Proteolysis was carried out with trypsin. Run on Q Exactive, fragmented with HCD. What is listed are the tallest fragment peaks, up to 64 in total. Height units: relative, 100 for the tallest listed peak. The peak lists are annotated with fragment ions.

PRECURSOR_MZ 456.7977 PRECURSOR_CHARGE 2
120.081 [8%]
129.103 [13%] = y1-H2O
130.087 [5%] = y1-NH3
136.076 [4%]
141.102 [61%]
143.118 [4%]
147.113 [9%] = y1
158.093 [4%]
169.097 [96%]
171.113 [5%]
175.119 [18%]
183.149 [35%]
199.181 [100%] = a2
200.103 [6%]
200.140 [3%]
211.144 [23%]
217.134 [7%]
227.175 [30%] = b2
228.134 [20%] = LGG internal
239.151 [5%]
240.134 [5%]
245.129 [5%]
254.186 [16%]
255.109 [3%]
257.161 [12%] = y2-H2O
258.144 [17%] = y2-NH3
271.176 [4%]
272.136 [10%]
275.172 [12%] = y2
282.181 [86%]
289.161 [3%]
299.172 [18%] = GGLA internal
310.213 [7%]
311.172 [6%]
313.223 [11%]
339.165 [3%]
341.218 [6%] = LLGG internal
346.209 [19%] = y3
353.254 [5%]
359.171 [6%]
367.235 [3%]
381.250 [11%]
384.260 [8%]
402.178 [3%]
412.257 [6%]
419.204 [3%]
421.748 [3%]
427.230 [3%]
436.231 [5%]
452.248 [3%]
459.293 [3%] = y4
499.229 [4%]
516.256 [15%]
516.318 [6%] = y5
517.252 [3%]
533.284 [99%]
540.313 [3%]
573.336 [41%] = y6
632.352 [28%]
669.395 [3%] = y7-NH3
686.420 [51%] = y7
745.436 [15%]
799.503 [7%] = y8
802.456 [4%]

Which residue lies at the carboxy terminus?
K (lysine).

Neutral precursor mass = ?
911.581 Da = 2 × (m/z − 1.00728).

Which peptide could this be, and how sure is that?
LLLGGLAQK
Reliability: 99%

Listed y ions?
y1, y2, y3, y4, y5, y6, y7 and y8.